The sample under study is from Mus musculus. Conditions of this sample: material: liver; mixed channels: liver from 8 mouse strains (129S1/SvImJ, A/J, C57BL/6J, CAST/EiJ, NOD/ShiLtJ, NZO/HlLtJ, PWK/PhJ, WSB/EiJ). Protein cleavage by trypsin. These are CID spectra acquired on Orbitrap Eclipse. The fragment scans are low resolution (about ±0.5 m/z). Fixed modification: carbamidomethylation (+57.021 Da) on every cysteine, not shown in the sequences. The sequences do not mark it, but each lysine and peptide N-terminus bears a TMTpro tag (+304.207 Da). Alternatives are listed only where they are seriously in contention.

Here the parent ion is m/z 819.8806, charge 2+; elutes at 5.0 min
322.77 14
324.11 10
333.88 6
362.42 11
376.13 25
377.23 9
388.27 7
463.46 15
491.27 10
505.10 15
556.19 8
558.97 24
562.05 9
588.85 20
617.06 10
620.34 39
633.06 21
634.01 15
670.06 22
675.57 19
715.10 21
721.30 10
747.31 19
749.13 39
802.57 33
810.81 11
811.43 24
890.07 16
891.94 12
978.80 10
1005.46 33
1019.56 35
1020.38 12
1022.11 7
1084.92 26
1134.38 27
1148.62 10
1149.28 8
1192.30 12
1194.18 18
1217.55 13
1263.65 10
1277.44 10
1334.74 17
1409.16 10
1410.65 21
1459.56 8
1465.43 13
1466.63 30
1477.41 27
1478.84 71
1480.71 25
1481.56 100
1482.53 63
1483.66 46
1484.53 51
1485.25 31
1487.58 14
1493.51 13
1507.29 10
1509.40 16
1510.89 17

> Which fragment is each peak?
y4 (376.13) | y5 +E (505.10) | y10 (1019.56) | y11 +E (1148.62) | y12 +E (1277.44) | b1 +G (362.42) | b2 +E (491.27) | b3 +E (620.34) | b4 +E (749.13) | b7 +AGQ (1005.46) | b8 +E (1134.38) | b9 +E (1263.65) | a4 (721.30) | prec-H2O^2 (810.81) | y4 isotope (377.23) | y10 isotope (1020.38)

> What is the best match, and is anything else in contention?
GEEEAGQEEGGSR
P(correct): 0.99

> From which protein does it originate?
E3 ubiquitin-protein ligase HUWE1 (Huwe1, Q7TMY8), residues 1300 to 1312.

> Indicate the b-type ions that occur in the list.
b1, b2, b3, b4, b7, b8 and b9.

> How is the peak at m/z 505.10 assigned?
m/z 505.10, ion y5, the last 5 residues (EGGSR), charge 1+.